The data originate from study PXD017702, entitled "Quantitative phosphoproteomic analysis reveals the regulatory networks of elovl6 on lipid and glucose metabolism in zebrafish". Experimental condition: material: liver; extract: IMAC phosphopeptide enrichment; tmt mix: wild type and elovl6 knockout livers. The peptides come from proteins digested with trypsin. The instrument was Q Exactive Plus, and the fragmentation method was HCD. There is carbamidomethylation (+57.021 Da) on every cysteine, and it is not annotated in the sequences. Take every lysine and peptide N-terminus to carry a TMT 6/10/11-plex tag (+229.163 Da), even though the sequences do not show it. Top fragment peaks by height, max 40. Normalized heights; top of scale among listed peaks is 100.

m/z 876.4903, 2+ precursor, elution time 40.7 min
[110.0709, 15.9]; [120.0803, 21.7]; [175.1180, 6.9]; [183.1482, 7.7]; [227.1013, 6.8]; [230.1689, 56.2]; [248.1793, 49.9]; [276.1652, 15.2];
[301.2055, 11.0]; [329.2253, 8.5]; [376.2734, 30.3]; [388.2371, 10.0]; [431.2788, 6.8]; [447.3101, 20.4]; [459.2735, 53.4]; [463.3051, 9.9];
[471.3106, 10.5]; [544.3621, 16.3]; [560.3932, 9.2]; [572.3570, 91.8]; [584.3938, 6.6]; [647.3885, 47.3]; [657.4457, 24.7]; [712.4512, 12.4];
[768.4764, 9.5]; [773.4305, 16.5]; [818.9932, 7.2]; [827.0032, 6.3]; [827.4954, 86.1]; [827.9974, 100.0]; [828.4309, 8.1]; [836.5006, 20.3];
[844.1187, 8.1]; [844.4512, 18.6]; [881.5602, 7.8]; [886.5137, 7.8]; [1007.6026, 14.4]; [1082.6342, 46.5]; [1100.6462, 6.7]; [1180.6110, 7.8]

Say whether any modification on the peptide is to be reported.
Yes (phosphorylation on S9).

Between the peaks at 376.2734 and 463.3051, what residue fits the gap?
The match is serine (S): gap 87.0317, residue mass 87.0320.

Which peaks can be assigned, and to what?
230.1689 [whole tag], 301.2055 [b1], 376.2734 [y1], 388.2371 [b2], 431.2788 [a3], 459.2735 [b3], 463.3051 [y2], 544.3621 [a4], 572.3570 [b4], 647.3885 [y4], 768.4764 [b6], 773.4305 [y6-H3PO4], 827.4954 [prec-H3PO4++], 827.9974 [prec-H3PO4++ isotope], 881.5602 [b7], 886.5137 [y7-H3PO4], 1007.6026 [b9-H3PO4], 1082.6342 [y9-H3PO4], 1180.6110 [y9]

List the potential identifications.
ASAIPVIGS[+79.9663]PSSK
Conf.: 0.99

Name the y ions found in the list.
y1, y2, y4 and y9.

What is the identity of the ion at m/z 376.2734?
You are looking at y1 at m/z 376.2734, which corresponds to the last residue (K), charge 1+.

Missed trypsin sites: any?
Zero missed sites.

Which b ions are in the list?
b1, b2, b3, b4, b6 and b7.